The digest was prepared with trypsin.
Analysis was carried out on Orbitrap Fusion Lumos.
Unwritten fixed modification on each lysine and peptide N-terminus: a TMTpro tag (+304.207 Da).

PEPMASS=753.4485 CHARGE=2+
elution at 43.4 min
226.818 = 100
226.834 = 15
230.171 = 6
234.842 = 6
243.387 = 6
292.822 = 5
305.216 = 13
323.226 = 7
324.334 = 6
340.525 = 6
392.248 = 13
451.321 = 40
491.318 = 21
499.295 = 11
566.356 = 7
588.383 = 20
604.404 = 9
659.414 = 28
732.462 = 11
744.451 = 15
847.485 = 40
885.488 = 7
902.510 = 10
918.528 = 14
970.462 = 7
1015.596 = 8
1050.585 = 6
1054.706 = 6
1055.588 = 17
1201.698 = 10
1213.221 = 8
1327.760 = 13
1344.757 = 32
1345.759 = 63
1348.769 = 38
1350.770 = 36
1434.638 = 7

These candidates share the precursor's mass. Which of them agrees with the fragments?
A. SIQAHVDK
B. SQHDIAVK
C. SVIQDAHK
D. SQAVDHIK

Candidate C.

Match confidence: 99%
Annotated peaks: 451.32 is y1; 588.38 is y2; 659.41 is y3; 902.51 is y5; 1015.60 is y6; 392.25 is b1; 491.32 is b2; 604.40 is b3; 732.46 is b4; 847.49 is b5; 918.53 is b6; 1055.59 is b7; 885.49 is y5-NH3; 499.30 is y6-H2O++; 744.45 is precursor-H2O++; 305.22 is intact tag